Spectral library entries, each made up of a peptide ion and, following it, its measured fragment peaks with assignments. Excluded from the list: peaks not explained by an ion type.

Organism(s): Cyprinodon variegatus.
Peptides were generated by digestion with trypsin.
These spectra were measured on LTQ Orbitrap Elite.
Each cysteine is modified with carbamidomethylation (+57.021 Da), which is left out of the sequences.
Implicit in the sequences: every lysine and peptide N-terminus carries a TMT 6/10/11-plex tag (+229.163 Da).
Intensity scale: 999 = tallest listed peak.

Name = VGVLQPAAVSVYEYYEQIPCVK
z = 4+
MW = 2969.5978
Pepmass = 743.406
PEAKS
101.07	113 immonium Q
136.08	284 immonium Y
230.17	100 cleaved tag
240.13	182 int PAA
329.24	63 b(1)+
339.20	59 int LQP
366.72	129 y(4)++
376.28	173 y(1)+
386.26	100 b(2)+
421.17	55 int YEQ
456.18	83 int YEY
457.33	103 a(3)+
475.34	150 y(2)+
485.33	336 b(3)+
598.41	290 b(4)+
635.37	183 y(3)+
726.47	865 b(5)+
732.43	999 y(4)+
894.55	88 b(7)+
965.59	108 b(8)+
Confidence: very high

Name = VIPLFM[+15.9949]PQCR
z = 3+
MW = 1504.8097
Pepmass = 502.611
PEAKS
120.08	857 immonium F
175.12	137 y(1)+
230.17	366 cleaved tag
280.63	63 y(4)++
301.24	119 a(1)+
329.24	275 b(1)+
335.15	66 y(2)+
414.33	94 a(2)+
442.32	999 b(2)+
463.21	77 y(3)+
543.23	89 y(4)-NH3+
560.26	585 y(4)+
624.46	88 a(4)+
643.30	125 y(5)-CH4SO+
652.46	406 b(4)+
Confidence: very high

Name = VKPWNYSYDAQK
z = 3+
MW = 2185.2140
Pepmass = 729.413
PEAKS
136.08	106 immonium Y
230.17	999 cleaved tag
301.24	159 a(1)+
329.24	208 b(1)+
343.75	142 b(2)++
376.28	165 y(1)+
504.34	104 y(2)+
575.37	216 y(3)+
658.38	57 b(7)-H2O++
658.51	71 a(2)+
667.39	51 b(7)++
686.50	98 b(2)+
690.40	76 y(4)+
853.46	89 y(5)+
940.49	82 y(6)+
941.63	307 a(4)+
969.63	91 b(4)+
1083.67	291 b(5)+
1611.85	268 b(9)+
Confidence: very high

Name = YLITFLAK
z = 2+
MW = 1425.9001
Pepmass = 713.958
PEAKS
120.08	127 immonium F
230.17	999 cleaved tag
362.21	97 int ITF
365.24	261 a(1)+
376.28	246 y(1)+
393.23	465 b(1)+
447.31	309 y(2)+
478.32	124 a(2)+
506.32	367 b(2)+
560.40	189 y(3)+
619.40	244 b(3)+
720.45	280 b(4)+
808.51	168 y(5)+
849.50	104 b(5)-H2O+
Confidence: very high

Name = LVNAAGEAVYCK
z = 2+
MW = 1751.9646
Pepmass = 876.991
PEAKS
136.08	36 immonium Y
230.17	999 cleaved tag
258.11	51 int AGE
285.16	23 int VNA
315.26	314 a(1)+
329.15	37 int AAGE
343.25	457 b(1)+
376.28	140 y(1)+
414.33	61 a(2)+
442.32	207 b(2)+
528.37	50 a(3)+
536.31	204 y(2)+
556.37	312 b(3)+
599.41	88 a(4)+
627.40	167 b(4)+
670.44	25 a(5)+
698.44	85 b(5)+
699.37	256 y(3)+
755.46	63 b(6)+
798.44	60 y(4)+
856.51	51 a(7)+
869.47	89 y(5)+
884.50	224 b(7)+
927.54	42 a(8)+
955.54	152 b(8)+
998.51	33 y(6)+
1026.61	23 a(9)+
1054.61	69 b(9)+
1055.53	100 y(7)+
1126.57	46 y(8)+
1197.61	40 y(9)+
1217.66	20 b(10)+
Confidence: very high

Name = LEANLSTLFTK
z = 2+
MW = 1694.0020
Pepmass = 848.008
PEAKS
120.08	73 immonium F
230.17	999 cleaved tag
315.26	281 a(1)+
343.25	163 b(1)+
376.28	137 y(1)+
444.30	143 a(2)+
472.30	286 b(2)+
477.32	190 y(2)+
543.33	168 b(3)+
624.39	150 y(3)+
657.38	401 b(4)+
737.47	115 y(4)+
742.46	121 a(5)+
770.46	104 b(5)+
839.48	54 b(6)-H2O+
857.49	114 b(6)+
958.54	92 b(7)+
Confidence: very high